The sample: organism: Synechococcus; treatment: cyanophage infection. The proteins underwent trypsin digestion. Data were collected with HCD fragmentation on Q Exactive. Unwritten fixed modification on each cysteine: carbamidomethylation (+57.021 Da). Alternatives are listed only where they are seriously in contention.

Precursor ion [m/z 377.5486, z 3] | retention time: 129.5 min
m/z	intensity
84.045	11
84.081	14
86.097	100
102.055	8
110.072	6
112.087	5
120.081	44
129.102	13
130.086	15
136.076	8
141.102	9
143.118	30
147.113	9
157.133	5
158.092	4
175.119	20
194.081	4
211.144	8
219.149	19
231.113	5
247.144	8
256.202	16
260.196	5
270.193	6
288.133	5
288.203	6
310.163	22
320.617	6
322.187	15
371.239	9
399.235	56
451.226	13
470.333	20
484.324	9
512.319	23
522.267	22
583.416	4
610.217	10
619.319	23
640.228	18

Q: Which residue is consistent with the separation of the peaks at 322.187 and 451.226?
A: Between the peaks lies a gap of 129.039, matching glutamate (E), for which the residue mass is 129.043.

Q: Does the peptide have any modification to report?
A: Modifications to report: none.

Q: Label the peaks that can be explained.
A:
175.119  y1+ +R
322.187  y2+ +F
451.226  y3+ +E
522.267  y4+ +A
619.319  y5+ +P
310.163  y5++
270.193  b2+ +RL
399.235  b3+ +E
512.319  b4+ +I
158.092  y1-NH3+
371.239  a3+
484.324  a4+
211.144  internal IP
84.045  imm E-H2O
86.097  imm L/I
102.055  imm E
112.087  imm R-NH3
120.081  imm F

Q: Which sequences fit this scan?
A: RLEIPAEFR - 0.99

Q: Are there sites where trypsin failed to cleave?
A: The enzyme failed to cut after R1, giving a count of 1.

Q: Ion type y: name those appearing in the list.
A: y1, y2, y3, y4 and y5.